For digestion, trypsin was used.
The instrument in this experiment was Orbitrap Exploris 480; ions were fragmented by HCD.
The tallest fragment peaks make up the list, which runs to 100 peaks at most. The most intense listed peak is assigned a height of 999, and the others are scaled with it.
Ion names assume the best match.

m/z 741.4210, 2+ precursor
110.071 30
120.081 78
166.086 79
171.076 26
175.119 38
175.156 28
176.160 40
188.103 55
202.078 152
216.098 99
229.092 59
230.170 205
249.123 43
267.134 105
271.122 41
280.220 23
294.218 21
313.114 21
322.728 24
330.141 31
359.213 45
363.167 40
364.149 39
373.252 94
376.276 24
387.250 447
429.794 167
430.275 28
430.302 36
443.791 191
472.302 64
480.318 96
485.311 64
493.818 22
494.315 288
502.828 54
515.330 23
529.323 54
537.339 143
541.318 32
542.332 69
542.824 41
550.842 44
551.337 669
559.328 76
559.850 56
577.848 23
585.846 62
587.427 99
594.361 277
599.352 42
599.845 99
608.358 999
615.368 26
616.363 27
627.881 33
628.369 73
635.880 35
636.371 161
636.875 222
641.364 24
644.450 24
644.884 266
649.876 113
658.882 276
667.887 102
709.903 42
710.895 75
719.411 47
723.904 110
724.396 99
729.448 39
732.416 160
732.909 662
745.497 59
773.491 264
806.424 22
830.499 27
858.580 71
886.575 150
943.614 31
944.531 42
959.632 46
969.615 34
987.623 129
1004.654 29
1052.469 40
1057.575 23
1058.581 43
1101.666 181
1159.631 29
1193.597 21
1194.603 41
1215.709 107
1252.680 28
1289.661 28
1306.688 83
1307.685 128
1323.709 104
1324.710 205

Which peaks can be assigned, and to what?
120.08 Imm-F; 166.09 y1; 188.10 int TN-CO; 216.10 int TN; 229.09 int NN; 230.17 intact tag; 249.12 y2-H2O; 267.13 y2; 330.14 int TNN; 363.17 y3-H2O; 364.15 y3-NH3; 443.79 b4++; 485.31 b5-H2O++; 494.32 b5++; 542.33 b6-H2O++; 542.82 b6-NH3++; 551.34 b6++; 587.43 b1; 599.35 b7-H2O++; 599.85 b7-NH3++; 608.36 b7++; 644.45 b2; 649.88 b8-H2O++; 658.88 b8++; 732.42 prec-H2O++; 732.91 prec-NH3++; 745.50 a3; 773.49 b3; 858.58 a4; 886.58 b4; 959.63 a5; 969.62 b5-H2O; 987.62 b5; 1101.67 b6; 1215.71 b7

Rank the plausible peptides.
[TMT6plex]-K[TMT6plex]GEITNNTF
Chance of being right: 0.99

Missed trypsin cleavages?
1, C-terminal to K1.